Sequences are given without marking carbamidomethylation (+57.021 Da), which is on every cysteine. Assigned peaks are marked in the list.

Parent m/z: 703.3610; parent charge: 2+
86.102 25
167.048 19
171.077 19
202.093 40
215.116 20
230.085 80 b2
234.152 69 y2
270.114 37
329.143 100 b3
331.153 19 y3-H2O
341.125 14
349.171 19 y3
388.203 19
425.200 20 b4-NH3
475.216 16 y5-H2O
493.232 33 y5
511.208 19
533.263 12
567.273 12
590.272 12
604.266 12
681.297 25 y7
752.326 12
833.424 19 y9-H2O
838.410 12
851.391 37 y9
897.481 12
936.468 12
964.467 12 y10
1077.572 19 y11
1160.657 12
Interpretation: NDVLIGISTSGN[+0.9840]SK [almost certain]
Modifications: deamidation on N12
Calculated monoisotopic mass: 1404.7096 Da
Mass error: -1.6 ppm
Matched intensity: 59%
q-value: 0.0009
Source protein: Phosphoheptose isomerase (gmhA, O25528)
Location: 111-124
Taxon: Helicobacter pylori
Order not fixed by the main ion series: N1-D2, G6-I7, S8-T9, S10-G11, S13-K14

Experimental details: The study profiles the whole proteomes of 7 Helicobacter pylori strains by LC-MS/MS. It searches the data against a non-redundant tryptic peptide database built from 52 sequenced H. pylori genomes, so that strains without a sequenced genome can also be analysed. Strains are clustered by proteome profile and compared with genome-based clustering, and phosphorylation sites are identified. Sample conditions: organism: Helicobacter pylori. The protease here was trypsin.